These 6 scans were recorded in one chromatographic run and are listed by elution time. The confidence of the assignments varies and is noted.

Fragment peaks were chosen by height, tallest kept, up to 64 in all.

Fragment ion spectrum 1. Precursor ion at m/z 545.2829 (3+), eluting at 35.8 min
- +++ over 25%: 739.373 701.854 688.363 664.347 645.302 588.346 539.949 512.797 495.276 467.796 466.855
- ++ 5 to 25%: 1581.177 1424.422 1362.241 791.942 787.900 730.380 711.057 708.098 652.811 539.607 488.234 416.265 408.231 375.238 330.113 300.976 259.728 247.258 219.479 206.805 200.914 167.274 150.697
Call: RGTGGSESSRASGLVGR
Match probability: 0.90
Lower-ranked matches: nothing close
From protein: SUN domain-containing protein 2 (SUN2, Q9UH99)
Interpreted peaks:
495.276  y10²⁺
739.373  y16²⁺
701.854  b15²⁺
645.302  b7
588.346  y6
488.234  b10²⁺
539.607  precursor-NH3³⁺

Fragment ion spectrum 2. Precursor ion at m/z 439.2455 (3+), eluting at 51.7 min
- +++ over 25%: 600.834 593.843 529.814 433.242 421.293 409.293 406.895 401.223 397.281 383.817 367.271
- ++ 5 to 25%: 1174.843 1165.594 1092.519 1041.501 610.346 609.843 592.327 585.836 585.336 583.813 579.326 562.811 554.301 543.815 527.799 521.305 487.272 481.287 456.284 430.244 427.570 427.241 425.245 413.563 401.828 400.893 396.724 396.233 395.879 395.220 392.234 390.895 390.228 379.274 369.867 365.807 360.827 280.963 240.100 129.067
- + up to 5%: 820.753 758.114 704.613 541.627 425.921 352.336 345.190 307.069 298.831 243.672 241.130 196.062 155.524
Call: [Acetyl]-SQFKRQRINP
Match probability: 0.99
Lower-ranked matches: nothing close
From protein: Cell cycle and apoptosis regulator protein 2 (CCAR2, Q8N163)
Interpreted peaks:
600.834  b9²⁺
529.814  y8²⁺
593.843  y9²⁺
433.242  precursor-H2O³⁺
456.284  y7²⁺
592.327  b9-NH3²⁺
392.234  y6²⁺
585.836  y9-NH3²⁺ 13C
585.336  y9-NH3²⁺
521.305  y8-NH3²⁺
240.100  b2-H2O
487.272  b7²⁺
396.233  y9³⁺
543.815  b8²⁺
481.287  y4-H2O
345.190  b5²⁺

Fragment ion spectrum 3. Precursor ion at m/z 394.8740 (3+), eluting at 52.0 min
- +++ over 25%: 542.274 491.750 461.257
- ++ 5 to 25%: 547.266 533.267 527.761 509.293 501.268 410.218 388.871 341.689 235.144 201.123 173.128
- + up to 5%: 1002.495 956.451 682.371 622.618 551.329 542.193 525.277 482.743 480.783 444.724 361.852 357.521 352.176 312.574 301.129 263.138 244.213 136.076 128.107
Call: LSYFYIITY
Match probability: 0.50
Lower-ranked matches: nothing close
Interpreted peaks:
388.871  precursor-H2O³⁺
509.293  y4
201.123  b2
173.128  a2
136.076  immonium Y

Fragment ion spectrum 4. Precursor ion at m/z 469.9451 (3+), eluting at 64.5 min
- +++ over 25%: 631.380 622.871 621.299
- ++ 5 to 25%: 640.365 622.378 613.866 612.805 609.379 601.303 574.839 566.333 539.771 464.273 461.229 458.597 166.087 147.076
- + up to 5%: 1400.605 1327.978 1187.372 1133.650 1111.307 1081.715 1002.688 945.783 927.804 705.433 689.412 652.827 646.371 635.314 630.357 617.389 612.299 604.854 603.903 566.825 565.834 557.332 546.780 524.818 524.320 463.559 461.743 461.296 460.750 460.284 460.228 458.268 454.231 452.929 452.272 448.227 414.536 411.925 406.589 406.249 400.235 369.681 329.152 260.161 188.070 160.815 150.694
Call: KATKYLKDVTLQ
Match probability: 0.95
Lower-ranked matches: nothing close
From protein: Large ribosomal subunit protein uL22 (RPL17, P18621)
Interpreted peaks:
631.380  b11²⁺
622.871  b11-NH3²⁺
464.273  precursor-NH3³⁺
640.365  y11²⁺
574.839  b10²⁺
622.378  b11-H2O²⁺
147.076  y1
566.333  b10-NH3²⁺
260.161  y2
524.818  b9²⁺ 13C
524.320  b9²⁺
565.834  b10-H2O²⁺
705.433  b6
460.284  y4
604.854  y10²⁺
400.235  y7-NH3²⁺

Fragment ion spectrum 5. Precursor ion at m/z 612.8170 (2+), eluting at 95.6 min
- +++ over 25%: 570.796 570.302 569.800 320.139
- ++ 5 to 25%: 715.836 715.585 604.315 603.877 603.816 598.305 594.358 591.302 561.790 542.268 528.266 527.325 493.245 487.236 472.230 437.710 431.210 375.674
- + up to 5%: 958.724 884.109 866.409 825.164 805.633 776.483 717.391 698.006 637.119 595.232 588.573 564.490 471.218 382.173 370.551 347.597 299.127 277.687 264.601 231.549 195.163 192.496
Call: unassigned

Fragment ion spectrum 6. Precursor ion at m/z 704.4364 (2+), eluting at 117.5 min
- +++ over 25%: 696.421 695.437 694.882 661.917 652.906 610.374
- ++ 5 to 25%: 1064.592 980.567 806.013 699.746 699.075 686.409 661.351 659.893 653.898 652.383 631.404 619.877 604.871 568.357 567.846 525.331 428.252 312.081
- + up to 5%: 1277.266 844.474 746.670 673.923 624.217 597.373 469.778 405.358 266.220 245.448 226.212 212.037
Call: no confident match

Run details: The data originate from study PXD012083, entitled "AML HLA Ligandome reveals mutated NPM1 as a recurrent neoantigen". Sample from Homo sapiens. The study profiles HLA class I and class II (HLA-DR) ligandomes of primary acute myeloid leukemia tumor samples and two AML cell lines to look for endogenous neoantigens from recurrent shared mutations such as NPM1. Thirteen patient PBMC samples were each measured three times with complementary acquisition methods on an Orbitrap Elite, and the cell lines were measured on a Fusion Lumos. Experimental condition: material: peripheral blood mononuclear cells; clinical group: acute myeloid leukemia; extract: HLA-bound peptides (immunoprecipitation). Digestion protocol: none (no protease). Fragment ions were generated by CID.